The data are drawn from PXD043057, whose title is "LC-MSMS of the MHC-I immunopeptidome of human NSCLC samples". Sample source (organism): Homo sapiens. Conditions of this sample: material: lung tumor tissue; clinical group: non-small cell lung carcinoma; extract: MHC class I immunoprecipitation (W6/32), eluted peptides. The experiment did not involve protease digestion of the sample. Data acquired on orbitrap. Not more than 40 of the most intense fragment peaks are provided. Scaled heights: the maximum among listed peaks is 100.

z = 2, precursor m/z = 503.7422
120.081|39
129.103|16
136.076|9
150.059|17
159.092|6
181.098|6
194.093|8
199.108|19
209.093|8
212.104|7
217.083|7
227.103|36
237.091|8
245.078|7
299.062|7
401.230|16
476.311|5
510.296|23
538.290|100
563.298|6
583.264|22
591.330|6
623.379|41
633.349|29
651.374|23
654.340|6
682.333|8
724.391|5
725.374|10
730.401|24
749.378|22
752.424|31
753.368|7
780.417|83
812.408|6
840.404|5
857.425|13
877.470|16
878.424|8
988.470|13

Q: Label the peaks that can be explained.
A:
- y1 +M, 150.059
- y2 +S, 237.091
- y5 +RVA, 563.298
- y6 +W, 749.378
- y7 +E, 878.424
- b7, 857.425
- b4-NH3, 583.264
- b5-NH3, 682.333
- b6-NH3, 753.368
- b7-NH3, 840.404
- immonium W, 159.092

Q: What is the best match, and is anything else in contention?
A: QEWRVASM
Match confidence: 99%
Other contenders: none in contention

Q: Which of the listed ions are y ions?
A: y1, y2, y5, y6 and y7.